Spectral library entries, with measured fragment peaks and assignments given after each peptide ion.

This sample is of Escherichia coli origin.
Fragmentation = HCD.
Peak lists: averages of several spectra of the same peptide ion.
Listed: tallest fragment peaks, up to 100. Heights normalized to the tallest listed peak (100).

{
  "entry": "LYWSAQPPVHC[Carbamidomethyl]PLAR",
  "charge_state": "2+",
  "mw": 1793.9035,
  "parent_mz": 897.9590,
  "mz": [124.486, 124.496, 124.502, 124.511, 124.533, 124.549, 124.558, 124.570, 124.584, 129.102, 130.086, 136.076, 147.113, 159.092, 175.119, 201.123, 202.082, 209.103, 216.134, 223.155, 228.134, 244.129, 246.180, 247.144, 249.160, 251.103, 251.150, 274.118, 275.139, 277.154, 279.134, 290.114, 292.165, 301.778, 301.796, 308.124, 320.160, 322.187, 327.145, 333.213, 343.201, 350.149, 379.197, 389.182, 401.182, 407.192, 446.203, 447.256, 456.292, 463.234, 464.213, 484.287, 485.290, 517.278, 522.304, 523.306, 523.781, 535.287, 545.273, 550.300, 551.301, 555.325, 556.328, 560.340, 563.282, 603.292, 616.323, 636.391, 659.409, 662.350, 663.383, 664.385, 751.419, 753.383, 760.456, 880.509, 932.504, 949.502, 1019.537, 1046.556, 1115.569, 1116.555, 1133.579, 1174.614, 1215.620, 1232.648, 1245.648, 1331.716, 1332.695, 1388.737, 1458.747, 1475.769, 1638.831, 1639.828],
  "y": [22, 15, 28, 16, 17, 11, 5, 8, 3, 99, 2, 22, 6, 20, 4, 1, 1, 2, 1, 2, 3, 7, 2, 7, 5, 3, 6, 4, 1, 7, 4, 2, 100, 18, 14, 2, 38, 4, 3, 5, 3, 1, 5, 4, 3, 19, 36, 11, 3, 3, 22, 8, 11, 3, 5, 10, 3, 14, 3, 17, 31, 4, 7, 16, 21, 5, 3, 6, 3, 5, 8, 29, 7, 3, 9, 4, 11, 7, 15, 54, 2, 6, 31, 6, 5, 31, 5, 3, 6, 11, 4, 26, 3, 3],
  "assignment": ["", "", "", "", "", "", "", "", "", "", "", "imm(Y)", "", "imm(W)", "y1", "", "", "", "", "", "", "", "", "", "a2", "", "", "", "", "b2", "", "", "", "", "", "", "", "", "", "", "", "", "", "", "", "", "", "", "y4", "b3", "", "", "", "", "", "", "y9++", "", "", "", "", "", "", "", "", "b5-H2O", "y5", "", "", "", "", "", "", "y6", "", "", "", "y8", "", "y9", "", "", "", "y10", "", "", "y11", "", "y12", "", "", "", "", ""]
}
Est. probability: 99%

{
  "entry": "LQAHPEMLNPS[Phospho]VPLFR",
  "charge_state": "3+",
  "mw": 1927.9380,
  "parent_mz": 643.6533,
  "mz": [133.086, 136.062, 136.076, 139.086, 145.086, 147.020, 147.113, 149.036, 152.057, 156.077, 159.092, 159.113, 167.047, 167.081, 173.128, 175.119, 177.111, 181.108, 183.113, 183.149, 187.107, 187.144, 199.180, 201.123, 205.097, 209.103, 211.144, 223.073, 227.102, 229.118, 235.119, 238.154, 242.150, 252.062, 253.130, 266.149, 266.665, 303.219, 305.161, 307.142, 322.186, 338.674, 358.143, 366.195, 368.160, 399.236, 422.250, 439.231, 439.733, 448.225, 450.245, 515.297, 532.323, 533.280, 592.279, 631.392, 670.330, 676.340, 700.413, 728.408, 761.365, 779.383, 797.466, 798.390, 807.381, 892.471, 911.507, 920.465, 922.475, 1028.500, 1034.511],
  "y": [9, 22, 11, 3, 14, 5, 14, 16, 24, 4, 9, 8, 6, 19, 16, 34, 3, 10, 5, 5, 8, 4, 5, 19, 5, 6, 8, 7, 7, 6, 9, 5, 13, 14, 13, 10, 19, 26, 4, 14, 5, 8, 5, 5, 7, 8, 13, 6, 9, 25, 32, 9, 96, 4, 5, 21, 5, 17, 21, 89, 4, 9, 100, 6, 39, 6, 6, 27, 12, 14, 32],
  "assignment": ["", "", "", "", "", "", "", "", "", "", "", "", "", "", "", "y1", "", "int. AH-CO", "", "int. PL-CO", "", "", "", "", "", "int. AH", "int. PL", "", "int. PE", "", "int. HP", "", "b2", "", "", "", "y4++", "", "y2-NH3", "", "y2", "b6++", "int. PEM", "", "", "y7-H3PO4++", "a4", "", "", "y7++", "b4", "y4-NH3", "y4", "", "", "y5", "", "b6", "y6-H3PO4", "", "", "a7", "y7-H3PO4", "y6", "b7", "a8", "y8-H3PO4", "b8", "", "", "b9"]
}
Est. probability: 99%

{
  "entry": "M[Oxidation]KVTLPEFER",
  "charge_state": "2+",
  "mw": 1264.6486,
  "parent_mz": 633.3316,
  "mz": [101.071, 102.055, 110.072, 112.087, 120.081, 129.102, 130.086, 134.993, 136.076, 139.087, 143.118, 147.113, 159.091, 171.113, 175.119, 181.134, 184.108, 195.113, 197.128, 201.123, 209.128, 212.139, 249.123, 256.167, 259.110, 266.151, 276.137, 289.162, 293.197, 311.208, 357.193, 375.207, 405.194, 451.228, 476.257, 564.807, 571.328, 589.337, 601.331, 601.833, 624.320, 677.325, 790.410, 812.422, 875.407, 891.457, 988.492, 990.525, 1118.610],
  "y": [6, 8, 17, 3, 17, 52, 9, 6, 27, 3, 8, 18, 3, 10, 34, 6, 13, 4, 5, 7, 3, 33, 11, 7, 10, 5, 44, 31, 4, 13, 6, 40, 17, 7, 4, 5, 5, 10, 15, 17, 8, 67, 18, 22, 20, 100, 10, 77, 5],
  "assignment": ["", "imm(E)", "", "imm(R-NH3)", "imm(F)", "", "", "", "", "", "", "", "", "", "y1", "", "", "", "", "int. VT", "", "b2-CH4SO", "", "", "b2-NH3", "", "b2", "", "", "b3-CH4SO", "b3-H2O", "b3", "", "y3", "b4", "", "b5-H2O", "b5", "parent-CH4SO++", "parent-CH4SO++ iso1", "parent-H2O++", "y5", "y6", "", "", "y7", "", "y8", "y9"]
}
Est. probability: 99%